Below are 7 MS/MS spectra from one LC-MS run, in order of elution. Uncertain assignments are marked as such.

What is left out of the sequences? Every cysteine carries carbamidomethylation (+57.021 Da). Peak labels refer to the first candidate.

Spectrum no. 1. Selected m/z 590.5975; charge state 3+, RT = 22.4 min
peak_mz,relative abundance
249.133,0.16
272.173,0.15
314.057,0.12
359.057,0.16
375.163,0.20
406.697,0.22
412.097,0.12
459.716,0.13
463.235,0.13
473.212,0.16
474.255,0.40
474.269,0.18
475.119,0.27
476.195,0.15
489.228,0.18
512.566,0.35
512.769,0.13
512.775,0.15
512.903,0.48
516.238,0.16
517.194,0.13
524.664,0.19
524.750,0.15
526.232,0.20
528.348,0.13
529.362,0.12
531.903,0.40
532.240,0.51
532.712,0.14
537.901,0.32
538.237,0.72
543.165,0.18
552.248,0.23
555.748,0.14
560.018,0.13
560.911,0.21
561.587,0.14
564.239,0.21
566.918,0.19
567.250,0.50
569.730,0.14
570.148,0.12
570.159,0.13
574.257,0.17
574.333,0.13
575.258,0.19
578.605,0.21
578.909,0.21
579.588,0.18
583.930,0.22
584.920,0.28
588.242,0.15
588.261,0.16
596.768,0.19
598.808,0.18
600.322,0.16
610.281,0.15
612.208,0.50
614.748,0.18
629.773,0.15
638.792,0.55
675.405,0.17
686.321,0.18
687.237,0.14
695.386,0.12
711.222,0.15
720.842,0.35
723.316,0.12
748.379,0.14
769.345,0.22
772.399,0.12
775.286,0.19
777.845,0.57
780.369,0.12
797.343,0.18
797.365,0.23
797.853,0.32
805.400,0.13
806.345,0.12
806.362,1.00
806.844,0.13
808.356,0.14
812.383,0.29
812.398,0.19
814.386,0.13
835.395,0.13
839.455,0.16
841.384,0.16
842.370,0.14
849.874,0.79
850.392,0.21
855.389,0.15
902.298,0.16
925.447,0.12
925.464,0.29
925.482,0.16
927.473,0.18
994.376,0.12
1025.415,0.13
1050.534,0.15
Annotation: none
Suggested sequence: unidentified

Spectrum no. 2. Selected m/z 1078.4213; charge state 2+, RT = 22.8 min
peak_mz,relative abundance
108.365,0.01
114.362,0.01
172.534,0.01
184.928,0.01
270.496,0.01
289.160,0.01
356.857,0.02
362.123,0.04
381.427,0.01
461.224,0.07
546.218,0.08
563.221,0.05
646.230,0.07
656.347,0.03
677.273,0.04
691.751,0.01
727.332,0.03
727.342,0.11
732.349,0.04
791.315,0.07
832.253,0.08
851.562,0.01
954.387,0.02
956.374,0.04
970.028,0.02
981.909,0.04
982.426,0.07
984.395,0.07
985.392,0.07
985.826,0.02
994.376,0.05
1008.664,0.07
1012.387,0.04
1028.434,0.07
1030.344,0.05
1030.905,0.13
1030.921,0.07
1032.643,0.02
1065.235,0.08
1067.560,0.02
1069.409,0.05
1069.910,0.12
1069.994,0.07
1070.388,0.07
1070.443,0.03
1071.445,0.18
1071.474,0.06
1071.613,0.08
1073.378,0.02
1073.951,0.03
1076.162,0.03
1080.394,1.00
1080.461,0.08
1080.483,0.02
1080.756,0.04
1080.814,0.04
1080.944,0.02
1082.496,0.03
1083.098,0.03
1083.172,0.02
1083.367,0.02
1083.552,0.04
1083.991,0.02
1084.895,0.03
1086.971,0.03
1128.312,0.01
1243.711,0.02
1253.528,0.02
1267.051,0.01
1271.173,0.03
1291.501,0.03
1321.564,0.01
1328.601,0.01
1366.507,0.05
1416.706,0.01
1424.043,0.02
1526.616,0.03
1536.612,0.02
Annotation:
- y3, 289.160
- y6, 646.230
- y17, 1536.612
- y22++, 984.395
- b6, 563.221
- b8, 677.273
- b9, 791.315
- b10, 954.387
- b11-NH3, 994.376
- b15-H2O, 1291.501
- prec-H2O++, 1069.409
- prec-NH3++, 1069.910
Suggested sequence: MGGPYGGGNYGPGGSGGSGGY[Phospho]GGR
P(correct): 0.50
Competing matches: MGGPYGGGNYGPGGSGGS[Phospho]GGYGGR [0.10]; MGGPYGGGNYGPGGS[Phospho]GGSGGYGGR [0.05]

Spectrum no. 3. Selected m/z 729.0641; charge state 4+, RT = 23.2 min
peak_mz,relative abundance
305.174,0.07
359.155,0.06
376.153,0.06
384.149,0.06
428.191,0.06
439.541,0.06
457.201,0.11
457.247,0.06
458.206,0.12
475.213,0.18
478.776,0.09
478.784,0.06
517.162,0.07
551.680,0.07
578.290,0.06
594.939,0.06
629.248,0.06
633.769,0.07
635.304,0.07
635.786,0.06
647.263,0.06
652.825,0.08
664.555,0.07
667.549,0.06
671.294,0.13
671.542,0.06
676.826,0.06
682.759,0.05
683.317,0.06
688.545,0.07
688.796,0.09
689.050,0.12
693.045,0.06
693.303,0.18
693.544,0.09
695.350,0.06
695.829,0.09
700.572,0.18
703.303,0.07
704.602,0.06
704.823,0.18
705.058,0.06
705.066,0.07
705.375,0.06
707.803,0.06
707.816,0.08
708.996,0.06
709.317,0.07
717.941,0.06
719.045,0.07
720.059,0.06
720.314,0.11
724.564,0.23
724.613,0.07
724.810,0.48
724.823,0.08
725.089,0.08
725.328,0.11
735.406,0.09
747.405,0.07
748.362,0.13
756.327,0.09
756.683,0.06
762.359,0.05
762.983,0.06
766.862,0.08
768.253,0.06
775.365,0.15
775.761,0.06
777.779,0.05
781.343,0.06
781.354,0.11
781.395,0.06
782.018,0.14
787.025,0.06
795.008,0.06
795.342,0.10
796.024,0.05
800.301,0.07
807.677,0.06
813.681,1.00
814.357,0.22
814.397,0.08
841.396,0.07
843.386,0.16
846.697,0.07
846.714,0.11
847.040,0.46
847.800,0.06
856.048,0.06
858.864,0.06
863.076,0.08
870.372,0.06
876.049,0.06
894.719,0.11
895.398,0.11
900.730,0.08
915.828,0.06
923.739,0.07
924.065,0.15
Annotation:
- y5++, 305.174
- y8++, 478.776
- y11++, 683.317
- y13++, 775.365
- y14++, 858.864
- y19+++, 756.327
- y21+++, 813.681
- y22+++, 846.697
- y24+++, 894.719
- y24++++, 671.294
- y25+++, 923.739
- y25++++, 693.045
- b5, 376.153
- b6, 475.213
- b8, 647.263
- b14++, 682.759
- y13-NH3++, 766.862
- b6-H2O, 457.201
- b8-H2O, 629.248
- b14-H3PO4++, 633.769
- prec-H2O++++, 724.564
- prec-NH3++++, 724.810
- int. SVGN[Deamidated], 359.155
- y24++++ M+1, 671.542
Suggested sequence: SGSGSVGN[Deamidated]GSSRYS[Phospho]PSQNS[Phospho]PIHHIPSR
P(correct): 0.35

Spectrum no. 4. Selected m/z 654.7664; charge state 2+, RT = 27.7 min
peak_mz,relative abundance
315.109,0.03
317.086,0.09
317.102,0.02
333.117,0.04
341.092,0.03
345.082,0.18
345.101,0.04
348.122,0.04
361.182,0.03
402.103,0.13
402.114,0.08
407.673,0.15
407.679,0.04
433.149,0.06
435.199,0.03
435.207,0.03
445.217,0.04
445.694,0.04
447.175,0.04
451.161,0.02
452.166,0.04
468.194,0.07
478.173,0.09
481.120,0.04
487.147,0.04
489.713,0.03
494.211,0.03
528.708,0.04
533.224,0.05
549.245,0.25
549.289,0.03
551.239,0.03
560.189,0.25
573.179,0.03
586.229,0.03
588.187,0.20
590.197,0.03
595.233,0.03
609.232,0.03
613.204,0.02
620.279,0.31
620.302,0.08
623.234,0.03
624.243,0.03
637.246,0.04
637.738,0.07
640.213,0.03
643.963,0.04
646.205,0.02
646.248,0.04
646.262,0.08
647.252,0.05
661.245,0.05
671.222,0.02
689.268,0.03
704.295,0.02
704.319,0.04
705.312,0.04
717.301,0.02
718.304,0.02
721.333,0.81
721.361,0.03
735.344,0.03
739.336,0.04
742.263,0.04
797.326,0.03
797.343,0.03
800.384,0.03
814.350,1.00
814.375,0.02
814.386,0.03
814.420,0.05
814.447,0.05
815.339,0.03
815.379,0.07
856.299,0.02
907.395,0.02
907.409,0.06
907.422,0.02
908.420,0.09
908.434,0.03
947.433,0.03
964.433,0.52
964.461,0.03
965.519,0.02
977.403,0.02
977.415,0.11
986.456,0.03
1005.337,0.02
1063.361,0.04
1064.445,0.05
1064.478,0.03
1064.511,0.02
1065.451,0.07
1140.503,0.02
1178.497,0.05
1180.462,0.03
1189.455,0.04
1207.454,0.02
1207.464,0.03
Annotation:
- y3, 435.199
- y4, 549.245
- y5, 620.279
- y6, 721.333
- y7, 907.409
- y8, 964.433
- y9, 1207.464
- b2, 345.082
- b3, 402.103
- b4, 588.187
- b8, 1005.337
- y6-NH3, 704.295
- y7-NH3++, 445.694
- y9-H2O, 1189.455
- y9-H2O++, 595.233
- b5-H2O, 671.222
- b6-H2O, 742.263
- b7-H2O, 856.299
- a2, 317.086
- a4, 560.189
- prec-NH3++, 646.248
Suggested sequence: TY[Phospho]GWTANMER
P(correct): 0.90

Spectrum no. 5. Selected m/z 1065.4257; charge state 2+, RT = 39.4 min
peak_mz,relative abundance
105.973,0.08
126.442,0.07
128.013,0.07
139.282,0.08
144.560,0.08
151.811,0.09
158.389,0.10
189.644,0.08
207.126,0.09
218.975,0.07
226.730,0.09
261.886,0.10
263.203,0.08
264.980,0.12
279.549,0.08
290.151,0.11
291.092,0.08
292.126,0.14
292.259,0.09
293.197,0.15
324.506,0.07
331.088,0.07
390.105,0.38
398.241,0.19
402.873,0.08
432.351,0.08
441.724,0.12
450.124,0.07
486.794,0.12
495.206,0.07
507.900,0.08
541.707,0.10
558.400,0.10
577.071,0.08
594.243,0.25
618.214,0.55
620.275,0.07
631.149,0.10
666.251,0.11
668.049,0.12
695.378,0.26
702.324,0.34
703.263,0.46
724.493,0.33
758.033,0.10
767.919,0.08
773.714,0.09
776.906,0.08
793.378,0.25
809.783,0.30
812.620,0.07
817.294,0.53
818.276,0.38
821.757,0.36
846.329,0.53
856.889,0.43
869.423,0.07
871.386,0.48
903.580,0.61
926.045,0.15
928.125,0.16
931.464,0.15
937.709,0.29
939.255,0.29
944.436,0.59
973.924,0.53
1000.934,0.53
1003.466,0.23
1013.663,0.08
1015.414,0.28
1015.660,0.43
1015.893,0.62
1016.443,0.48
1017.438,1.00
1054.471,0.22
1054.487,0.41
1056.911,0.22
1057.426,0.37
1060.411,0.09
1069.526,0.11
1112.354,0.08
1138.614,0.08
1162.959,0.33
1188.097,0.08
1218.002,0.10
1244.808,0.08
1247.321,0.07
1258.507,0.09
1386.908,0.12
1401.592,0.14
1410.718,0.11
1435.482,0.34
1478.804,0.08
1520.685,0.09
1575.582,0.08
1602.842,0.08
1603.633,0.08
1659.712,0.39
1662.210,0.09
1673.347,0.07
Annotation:
- y3, 390.105
- y5, 618.214
- y7, 846.329
- y12, 1435.482
- b4, 398.241
- b7, 695.378
- b10, 1054.471
- y3-H3PO4, 292.126
- b8-NH3, 793.378
- prec-H3PO4++, 1016.443
- prec-NH3++, 1056.911
Suggested sequence: KPATPAEDDEDDDIDLFGS[Phospho]
P(correct): 0.35

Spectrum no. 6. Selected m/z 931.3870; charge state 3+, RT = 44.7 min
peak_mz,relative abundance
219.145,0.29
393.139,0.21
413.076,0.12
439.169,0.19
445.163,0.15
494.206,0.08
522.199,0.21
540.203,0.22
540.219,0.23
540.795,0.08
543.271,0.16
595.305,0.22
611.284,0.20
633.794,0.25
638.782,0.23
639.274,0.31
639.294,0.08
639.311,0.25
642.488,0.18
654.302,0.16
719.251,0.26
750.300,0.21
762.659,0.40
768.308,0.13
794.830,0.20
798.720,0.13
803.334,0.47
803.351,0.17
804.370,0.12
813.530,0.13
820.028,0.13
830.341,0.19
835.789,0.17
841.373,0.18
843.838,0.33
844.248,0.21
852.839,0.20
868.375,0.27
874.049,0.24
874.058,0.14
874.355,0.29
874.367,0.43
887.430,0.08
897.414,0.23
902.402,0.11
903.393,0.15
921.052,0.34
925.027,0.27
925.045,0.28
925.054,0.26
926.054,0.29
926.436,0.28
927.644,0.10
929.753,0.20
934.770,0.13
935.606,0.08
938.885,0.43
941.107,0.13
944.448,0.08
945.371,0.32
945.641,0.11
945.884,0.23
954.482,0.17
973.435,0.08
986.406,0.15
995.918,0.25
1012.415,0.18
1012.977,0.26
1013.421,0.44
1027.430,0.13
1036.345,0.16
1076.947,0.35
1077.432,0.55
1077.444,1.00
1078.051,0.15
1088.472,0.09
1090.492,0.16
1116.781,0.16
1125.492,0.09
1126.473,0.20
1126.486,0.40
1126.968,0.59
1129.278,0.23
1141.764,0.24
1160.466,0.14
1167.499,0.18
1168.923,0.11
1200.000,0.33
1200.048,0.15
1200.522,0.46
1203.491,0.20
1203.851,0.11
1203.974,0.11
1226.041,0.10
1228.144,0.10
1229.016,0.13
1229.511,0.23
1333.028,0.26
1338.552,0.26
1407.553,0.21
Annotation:
- y6, 803.334
- y7, 902.402
- y8, 973.435
- y9, 1088.472
- y10, 1203.491
- y15++, 874.367
- y16++, 938.885
- y17++, 1012.415
- y18++, 1076.947
- y19++, 1126.473
- y20++, 1200.000
- y23++, 1338.552
- b4, 393.139
- b5, 540.203
- b6, 639.274
- b7, 768.308
- b14++, 794.830
- b17++, 945.371
- y5-NH3, 543.271
- b5-H2O, 522.199
- b7-H2O, 750.300
- b15-NH3++, 843.838
- b18-NH3++, 986.406
- a6, 611.284
- prec-H2O+++, 925.045
- y18++ M+1, 1077.444
- y19++ M+1, 1126.968
Suggested sequence: N[Deamidated]GYGFVEFEDSRDADDAVY[Phospho]ELNGK as its M+1 isotope
P(correct): 0.90

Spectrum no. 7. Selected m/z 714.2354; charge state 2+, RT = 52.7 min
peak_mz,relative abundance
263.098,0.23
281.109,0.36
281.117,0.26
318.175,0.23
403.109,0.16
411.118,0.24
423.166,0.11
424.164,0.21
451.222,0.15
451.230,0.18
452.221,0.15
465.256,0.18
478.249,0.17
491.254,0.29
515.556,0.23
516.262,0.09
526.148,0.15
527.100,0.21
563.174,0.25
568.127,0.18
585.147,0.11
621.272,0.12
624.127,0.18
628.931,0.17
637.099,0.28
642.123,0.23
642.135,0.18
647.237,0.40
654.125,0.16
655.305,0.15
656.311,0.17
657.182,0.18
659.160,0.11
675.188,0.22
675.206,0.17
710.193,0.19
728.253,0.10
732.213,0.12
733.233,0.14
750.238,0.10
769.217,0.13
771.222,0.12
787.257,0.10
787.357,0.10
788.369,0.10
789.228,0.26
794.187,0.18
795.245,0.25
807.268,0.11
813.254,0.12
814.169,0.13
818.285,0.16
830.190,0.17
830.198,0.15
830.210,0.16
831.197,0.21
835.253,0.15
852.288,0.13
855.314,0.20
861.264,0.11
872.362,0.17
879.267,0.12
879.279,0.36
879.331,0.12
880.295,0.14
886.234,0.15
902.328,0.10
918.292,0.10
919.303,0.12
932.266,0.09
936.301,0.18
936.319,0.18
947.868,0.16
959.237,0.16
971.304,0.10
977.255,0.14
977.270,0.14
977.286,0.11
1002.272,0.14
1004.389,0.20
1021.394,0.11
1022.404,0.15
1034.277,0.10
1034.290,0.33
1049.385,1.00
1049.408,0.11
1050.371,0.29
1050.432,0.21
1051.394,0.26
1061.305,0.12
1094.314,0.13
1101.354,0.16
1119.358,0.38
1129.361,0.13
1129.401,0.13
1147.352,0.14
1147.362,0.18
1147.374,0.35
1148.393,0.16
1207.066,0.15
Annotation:
- y2, 281.109
- y4, 451.222
- y6, 655.305
- b4, 527.100
- b5, 642.123
- b7, 830.190
- b8, 977.255
- b9, 1034.277
- b10, 1147.362
- y2-H2O, 263.098
- b6-H3PO4, 675.188
- b7-H3PO4, 732.213
- b8-H3PO4, 879.279
- b8-H2O, 959.237
- b9-H3PO4, 936.301
- b10-H3PO4, 1049.385
- b10-H2O, 1129.361
- a10, 1119.358
Suggested sequence: ES[Phospho]DDDMGFGLFD
P(correct): 0.99

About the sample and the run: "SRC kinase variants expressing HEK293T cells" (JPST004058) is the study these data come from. The sample was sourced from Homo sapiens. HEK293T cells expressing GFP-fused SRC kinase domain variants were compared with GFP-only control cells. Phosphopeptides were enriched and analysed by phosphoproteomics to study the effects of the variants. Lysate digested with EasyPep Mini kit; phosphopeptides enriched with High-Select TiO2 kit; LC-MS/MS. Recorded for this sample: strain: HEK293T; material: cell lysate; extract: TiO2 phosphopeptide enrichment. Protease used: trypsin.